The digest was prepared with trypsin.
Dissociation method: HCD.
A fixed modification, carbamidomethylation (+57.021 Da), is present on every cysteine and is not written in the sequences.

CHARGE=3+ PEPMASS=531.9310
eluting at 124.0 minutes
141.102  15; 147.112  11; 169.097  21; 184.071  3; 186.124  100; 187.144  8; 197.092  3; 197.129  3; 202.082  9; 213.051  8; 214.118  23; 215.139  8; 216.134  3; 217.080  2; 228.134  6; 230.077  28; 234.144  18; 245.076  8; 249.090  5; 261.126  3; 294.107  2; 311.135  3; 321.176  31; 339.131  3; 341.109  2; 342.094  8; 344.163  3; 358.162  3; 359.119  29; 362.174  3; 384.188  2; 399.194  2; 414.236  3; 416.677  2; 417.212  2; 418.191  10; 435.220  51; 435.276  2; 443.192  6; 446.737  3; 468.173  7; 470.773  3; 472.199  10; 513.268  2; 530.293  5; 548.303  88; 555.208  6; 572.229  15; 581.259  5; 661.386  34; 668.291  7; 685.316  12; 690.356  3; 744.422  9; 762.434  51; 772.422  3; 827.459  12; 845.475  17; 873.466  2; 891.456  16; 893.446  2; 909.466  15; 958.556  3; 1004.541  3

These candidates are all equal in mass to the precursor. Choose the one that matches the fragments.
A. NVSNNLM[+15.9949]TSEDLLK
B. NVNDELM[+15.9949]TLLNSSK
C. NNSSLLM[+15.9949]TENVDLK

B

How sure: 0.99
Annotation:
147.11,y1
184.07,int. NS-H2O
186.12,a2
187.14,int. TL-CO
197.09,b2-NH3
197.13,int. TL-H2O
202.08,int. NS
214.12,b2
215.14,int. TL
216.13,y2-H2O
217.08,int. DE-CO
228.13,int. LN
230.08,int. ND
234.14,y2
245.08,int. DE
249.09,int. M[+15.9949]T
261.13,int. LM[+15.9949]
311.14,b3-NH3
321.18,y3
341.11,int. NDE-H2O
344.16,int. LM[+15.9949]T-H2O
358.16,int. DEL
359.12,int. NDE
362.17,int. LM[+15.9949]T
417.21,y4-H2O
418.19,y4-NH3
435.22,y4
443.19,b4
530.29,y5-H2O
548.30,y5
555.21,b5-NH3
572.23,b5
661.39,y6
668.29,b6-NH3
685.32,b6
744.42,y7-H2O
762.43,y7
845.48,y8-CH4SO
891.46,y8-H2O
909.47,y8
958.56,y9-CH4SO
1004.54,y9-H2O